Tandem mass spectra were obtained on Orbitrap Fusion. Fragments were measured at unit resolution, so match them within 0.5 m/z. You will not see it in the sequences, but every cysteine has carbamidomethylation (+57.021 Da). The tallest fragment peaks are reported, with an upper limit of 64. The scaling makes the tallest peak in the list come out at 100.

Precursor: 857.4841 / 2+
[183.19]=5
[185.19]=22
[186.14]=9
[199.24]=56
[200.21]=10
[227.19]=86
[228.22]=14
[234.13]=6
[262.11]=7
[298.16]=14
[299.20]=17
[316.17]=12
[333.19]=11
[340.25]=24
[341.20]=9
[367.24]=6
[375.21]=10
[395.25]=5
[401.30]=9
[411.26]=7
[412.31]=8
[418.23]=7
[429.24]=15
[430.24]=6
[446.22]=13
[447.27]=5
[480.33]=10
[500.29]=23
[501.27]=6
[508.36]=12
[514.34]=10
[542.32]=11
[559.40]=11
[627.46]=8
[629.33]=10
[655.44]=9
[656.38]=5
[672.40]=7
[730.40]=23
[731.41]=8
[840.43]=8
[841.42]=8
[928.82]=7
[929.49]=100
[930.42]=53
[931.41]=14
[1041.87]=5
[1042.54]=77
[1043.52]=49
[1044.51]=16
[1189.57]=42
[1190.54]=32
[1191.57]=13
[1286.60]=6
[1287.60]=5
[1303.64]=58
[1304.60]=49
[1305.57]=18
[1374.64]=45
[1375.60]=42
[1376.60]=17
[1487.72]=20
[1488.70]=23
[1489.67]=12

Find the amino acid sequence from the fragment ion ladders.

Neutral mass 1712.954 Da (precursor m/z 857.4841, 2+).

From the C-terminus, the y series, with water plus one proton (19.018) as its origin:
y? 185.19: +166.17 = residues not identified by this step
y? 316.17: +130.98 = M
y? 429.24: +113.07 = L/I
y? 500.29: +71.05 = A
y? 629.33: +129.04 = E
y? 730.40: +101.07 = T
y? 929.49: +199.09 = a gap, perhaps A + K/Q
y? 1042.54: +113.05 = L/I
y? 1189.57: +147.03 = F
y? 1303.64: +114.07 = N
y? 1374.64: +71.00 = A
y? 1487.72: +113.08 = L/I
From the last y ion up to MH+: 226.24 = a gap, perhaps E + P, or L/I + L/I

b ladder as read from the N-terminus, with a proton (1.007) as the base:
b2 227.19: +226.18 = a gap, perhaps E + P, or L/I + L/I
b3 340.25: +113.06 = L/I
b? 672.40: +332.15 = residues not identified by this step

That gives <gap 226.18>LANFL<gap 199.09>TEALM<gap 166.17>; these steps do not settle the rest. Mass does not tell L from I, so L stands for either.

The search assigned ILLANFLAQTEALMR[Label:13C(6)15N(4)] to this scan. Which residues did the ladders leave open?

IL weighs 226.168, for the gap of 226.18.
AQ weighs 199.096, for the gap of 199.09.
R[Label:13C(6)15N(4)] weighs 166.109, for the gap of 166.17.
Its calculated mass is 1712.952 Da, and the precursor gives 1712.954.

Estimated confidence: 99%
Identified fragments: {"929.49": "y8", "227.19": "b2", "1042.54": "y9", "1303.64": "y11", "199.24": "a2", "930.42": "y8 isotope", "1304.60": "y11 isotope", "1043.52": "y9 isotope", "1374.64": "y12", "1375.60": "y12 isotope", "1189.57": "y10", "1190.54": "y10 isotope", "340.25": "b3", "1488.70": "y13 isotope", "730.40": "y6", "500.29": "y4", "185.19": "y1", "1487.72": "y13", "299.20": "y2-NH3", "429.24": "y3", "298.16": "y2-H2O", "316.17": "y2", "508.36": "b5-NH3", "629.33": "y5", "655.44": "b6-NH3", "412.31": "y3-NH3", "841.42": "y7-NH3", "840.43": "y7-H2O", "731.41": "y6 isotope", "672.40": "b6", "1286.60": "y11-NH3", "430.24": "y3 isotope", "501.27": "y4 isotope", "656.38": "b6-NH3 isotope", "1287.60": "y11-NH3 isotope"}